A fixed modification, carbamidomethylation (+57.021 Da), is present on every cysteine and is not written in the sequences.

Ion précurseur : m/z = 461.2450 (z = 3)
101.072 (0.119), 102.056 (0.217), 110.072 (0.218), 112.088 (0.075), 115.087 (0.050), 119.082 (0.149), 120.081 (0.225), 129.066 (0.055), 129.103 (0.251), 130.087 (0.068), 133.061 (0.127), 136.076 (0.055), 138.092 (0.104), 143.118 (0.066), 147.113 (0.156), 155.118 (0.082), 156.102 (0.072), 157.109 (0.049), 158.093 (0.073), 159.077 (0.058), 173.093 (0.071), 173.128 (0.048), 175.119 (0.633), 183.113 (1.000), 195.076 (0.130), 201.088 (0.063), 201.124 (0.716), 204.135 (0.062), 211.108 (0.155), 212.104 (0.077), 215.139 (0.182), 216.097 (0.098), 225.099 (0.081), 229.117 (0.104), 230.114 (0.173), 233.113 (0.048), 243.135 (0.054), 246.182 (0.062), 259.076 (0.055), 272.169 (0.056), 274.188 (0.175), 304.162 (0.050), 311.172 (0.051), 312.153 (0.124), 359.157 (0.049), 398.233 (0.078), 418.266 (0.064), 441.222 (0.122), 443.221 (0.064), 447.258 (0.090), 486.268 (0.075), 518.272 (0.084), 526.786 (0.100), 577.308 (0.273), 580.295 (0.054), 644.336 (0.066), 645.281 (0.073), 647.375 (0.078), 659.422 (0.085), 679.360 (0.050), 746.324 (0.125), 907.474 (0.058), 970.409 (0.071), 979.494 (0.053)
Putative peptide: EVTQEVVRHER [99%]
Monoisotopic mass: 1380.7110 Da | Mass error: +1.6 ppm | Cleavages seen: 6 of 10 | Precursor neutral mass: 1380.713 Da | Residues whose order the peaks leave open: E1-V2, Q4-E5, V6-R8
Fragment annotation: a2 = 201.124; y1 = 175.119; y9++ = 577.308; imm(H) = 110.072; a1 = 102.056; b2-H2O = 211.108; b3-H2O = 312.153; y3 = 441.222; imm(Q) = 101.072; b2 = 229.117; y8++ = 526.786; y8-NH3++ = 518.272; y6++ = 398.233; imm(R-NH3) = 112.088; y1-NH3 = 158.093; y7-NH3 = 907.474; y4-NH3 = 580.295; y5-NH3 = 679.360; y2 = 304.162; internal-TQE = 359.157; y1-H2O = 157.109

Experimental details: organism=Homo sapiens. Sample conditions: material: cell line; strain: OVCAR3. Protease for the digest: trypsin. Which fragmentation method? HCD.